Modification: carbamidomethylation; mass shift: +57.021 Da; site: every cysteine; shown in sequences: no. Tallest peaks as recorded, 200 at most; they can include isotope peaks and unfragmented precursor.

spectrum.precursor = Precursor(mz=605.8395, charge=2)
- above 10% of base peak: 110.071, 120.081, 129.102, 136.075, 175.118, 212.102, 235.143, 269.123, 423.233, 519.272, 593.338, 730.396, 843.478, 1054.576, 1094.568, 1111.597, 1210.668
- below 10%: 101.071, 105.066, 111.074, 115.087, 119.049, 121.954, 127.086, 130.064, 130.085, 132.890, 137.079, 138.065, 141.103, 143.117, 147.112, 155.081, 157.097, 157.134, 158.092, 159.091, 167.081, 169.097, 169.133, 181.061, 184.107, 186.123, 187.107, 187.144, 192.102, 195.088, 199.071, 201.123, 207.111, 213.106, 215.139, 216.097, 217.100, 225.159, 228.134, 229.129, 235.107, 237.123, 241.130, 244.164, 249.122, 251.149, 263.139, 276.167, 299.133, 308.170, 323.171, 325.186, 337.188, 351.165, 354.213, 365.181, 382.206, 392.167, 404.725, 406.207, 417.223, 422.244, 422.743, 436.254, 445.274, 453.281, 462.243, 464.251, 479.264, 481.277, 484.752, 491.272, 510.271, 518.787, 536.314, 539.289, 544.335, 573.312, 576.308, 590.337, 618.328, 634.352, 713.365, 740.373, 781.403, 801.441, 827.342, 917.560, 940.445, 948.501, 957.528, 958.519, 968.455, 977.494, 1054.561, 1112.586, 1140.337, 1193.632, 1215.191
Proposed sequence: VGPNLHGIFTR 99%
Modifications: none
Formula: C55H87N17O14
Calculated monoisotopic mass: 1209.6618 Da
Precursor error: +2.2 ppm
Share of listed intensity explained: 67%
Backbone bonds with an ion: 10 of 10
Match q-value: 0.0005
Protein: Cytochrome c isoform 1 (DASC09_016170, A0AAV5QI83)
Measured neutral mass: 1209.664 Da
Ions assigned:
  175.12 y1
  276.17 y2
  423.23 y3
  536.31 y4
  593.34 y5
  730.40 y6
  843.48 y7
  422.24 y7^2+
  957.53 y8
  479.26 y8^2+
  1054.58 y9
  1111.60 y10
  157.10 b2
  481.28 b5
  618.33 b6
  518.79 b10^2+
  158.09 y1-NH3
  406.21 y3-NH3
  576.31 y5-NH3
  713.37 y6-NH3
  519.27 y9-NH3^2+
  1094.57 y10-NH3
  351.17 b4-NH3
  464.25 b5-NH3
  510.27 b10-NH3^2+
  129.10 a2
  453.28 a5
  590.34 a6
  1210.67 prec
  127.09 int GP-CO
  155.08 int GP
  184.11 int PN-CO
  195.09 int HG
  212.10 int PN
  228.13 int NL
  249.12 int FT
  251.15 int LH
  269.12 int GPN
  308.17 int LHG
  325.19 int PNL
  382.21 int GPNL
  462.24 int PNLH
  110.07 immonium H
  120.08 immonium F
  111.07 immonium H 13C
  213.11 int PN 13C

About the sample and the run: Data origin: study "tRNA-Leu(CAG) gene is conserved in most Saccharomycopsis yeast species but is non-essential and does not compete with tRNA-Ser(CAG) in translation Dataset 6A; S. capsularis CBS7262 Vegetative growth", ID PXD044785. The sample originates from Saccharomycopsis capsularis. The study asks whether the conserved tRNA-Leu(CAG) gene in Saccharomycopsis yeasts causes CUG codons to be translated as leucine, particularly during sporulation. This dataset profiles the proteome of vegetatively grown S. capsularis CBS7262. One sample was analysed as a fractionated digest and as a whole cell lysate, to check CUG codon translation by mass spectrometry. Digestion protease: trypsin. The mass spectrometer was Q Exactive. Where isotope peaks gave a fragment's charge, it was converted to its singly charged m/z.